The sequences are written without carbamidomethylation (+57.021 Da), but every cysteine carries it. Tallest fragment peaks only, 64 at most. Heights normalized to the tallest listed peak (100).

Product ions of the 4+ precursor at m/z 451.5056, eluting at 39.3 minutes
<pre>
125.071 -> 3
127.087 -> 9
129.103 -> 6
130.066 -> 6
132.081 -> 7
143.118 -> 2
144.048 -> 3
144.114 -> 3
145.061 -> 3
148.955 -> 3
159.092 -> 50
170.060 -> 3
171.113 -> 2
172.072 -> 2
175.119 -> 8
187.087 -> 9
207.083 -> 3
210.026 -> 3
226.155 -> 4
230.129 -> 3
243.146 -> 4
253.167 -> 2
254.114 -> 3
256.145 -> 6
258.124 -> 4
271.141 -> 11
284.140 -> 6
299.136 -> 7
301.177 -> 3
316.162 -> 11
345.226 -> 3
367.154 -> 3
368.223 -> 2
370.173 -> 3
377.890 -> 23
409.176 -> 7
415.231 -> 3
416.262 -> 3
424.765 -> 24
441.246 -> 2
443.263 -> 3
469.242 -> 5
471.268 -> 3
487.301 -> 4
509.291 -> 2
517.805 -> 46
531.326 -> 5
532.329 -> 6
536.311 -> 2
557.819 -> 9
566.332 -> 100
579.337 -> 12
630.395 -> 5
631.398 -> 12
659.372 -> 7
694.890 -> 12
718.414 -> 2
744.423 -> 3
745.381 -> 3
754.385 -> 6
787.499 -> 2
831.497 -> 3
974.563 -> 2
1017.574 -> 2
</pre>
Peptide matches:
* SGK[Carbamyl]VAWPWLRPHLGR | medium, 65%
* [Carbamyl]-SGKVAWPWLRPHLGR | very low, 25%
From protein: Plastocyanin-like domain-containing protein (NITINOP_0728, A0A0S4KMV8) | Location: 647-661 | Precursor neutral mass: 1801.993 Da
Fragment annotation for the first candidate: 143.118 (VA-28 internal), 145.061 (b2), 159.092 (immonium W), 171.113 (VA internal), 175.119 (y1), 230.129 (AW-28 internal), 256.145 (WP-28 internal), 258.124 (AW internal), 284.140 (WP internal), 299.136 (b3-17), 316.162 (b3), 345.226 (y3), 368.223 (y6^2+), 377.890 (y9^3+), 415.231 (b4), 424.765 (y7^2+), 441.246 (b11^3+), 469.242 (b5-17), 509.291 (y8-17^2+), 517.805 (y8^2+), 557.819 (y9-17^2+), 566.332 (y9^2+), 579.337 (y5), 659.372 (y10^2+), 694.890 (y11^2+), 718.414 (y6-17), 744.423 (y12^2+), 831.497 (y7-17), 1017.574 (y8-17)

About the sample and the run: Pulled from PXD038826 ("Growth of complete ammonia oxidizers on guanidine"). The sample material stems from Candidatus Nitrospira inopinata. Cleavage enzyme: trypsin. Fragmentation was carried out by HCD, with Q Exactive HF as the instrument.